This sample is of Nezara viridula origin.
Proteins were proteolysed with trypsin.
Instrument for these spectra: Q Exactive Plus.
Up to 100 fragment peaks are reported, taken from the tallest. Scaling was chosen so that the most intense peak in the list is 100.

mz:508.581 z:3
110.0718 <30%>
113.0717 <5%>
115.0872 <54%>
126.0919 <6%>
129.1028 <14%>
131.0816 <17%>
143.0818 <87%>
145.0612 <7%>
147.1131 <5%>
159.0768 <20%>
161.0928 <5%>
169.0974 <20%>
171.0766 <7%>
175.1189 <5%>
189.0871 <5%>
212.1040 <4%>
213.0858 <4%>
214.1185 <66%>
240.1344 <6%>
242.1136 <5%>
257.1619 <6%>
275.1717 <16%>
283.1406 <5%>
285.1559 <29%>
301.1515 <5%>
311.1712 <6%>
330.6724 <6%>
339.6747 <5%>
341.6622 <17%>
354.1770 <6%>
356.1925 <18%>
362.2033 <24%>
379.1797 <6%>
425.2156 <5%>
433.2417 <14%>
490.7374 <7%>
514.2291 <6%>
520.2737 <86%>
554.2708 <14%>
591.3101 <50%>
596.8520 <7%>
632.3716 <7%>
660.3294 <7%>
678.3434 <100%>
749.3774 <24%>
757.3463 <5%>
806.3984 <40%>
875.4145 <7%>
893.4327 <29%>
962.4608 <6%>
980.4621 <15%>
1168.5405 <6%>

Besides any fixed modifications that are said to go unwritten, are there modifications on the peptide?
No, none.

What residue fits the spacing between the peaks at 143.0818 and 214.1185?
The peaks are 71.0367 apart, matching alanine (A) with residue mass 71.0371.

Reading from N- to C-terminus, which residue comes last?
Lysine, written K.

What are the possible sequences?
AAAAASTSSGASASASGAK (near certain, 99%)

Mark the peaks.
- y8, 678.3434
- b2, 143.0818
- y6, 520.2737
- b3, 214.1185
- a2, 115.0872
- y7, 591.3101
- y10, 806.3984
- b4, 285.1559
- y11, 893.4327
- y4, 362.2033
- y9, 749.3774
- internal-AS, 159.0768
- b5, 356.1925
- internal-AS-CO, 131.0816
- y3, 275.1717
- y12, 980.4621
- y5, 433.2417
- y1-H2O, 129.1028
- internal-ST-H2O, 171.0766
- y12++, 490.7374
- internal-SG, 145.0612
- y11-H2O, 875.4145
- y8-H2O, 660.3294
- y12-H2O, 962.4608
- y3-H2O, 257.1619
- y8-H2O++, 330.6724
- y14, 1168.5405
- b10-H2O, 757.3463
- b6-H2O, 425.2156
- y8++, 339.6747
- y1, 147.1131
- internal-ST-CO, 161.0928
- internal-ST, 189.0871
- internal-AAAS, 301.1515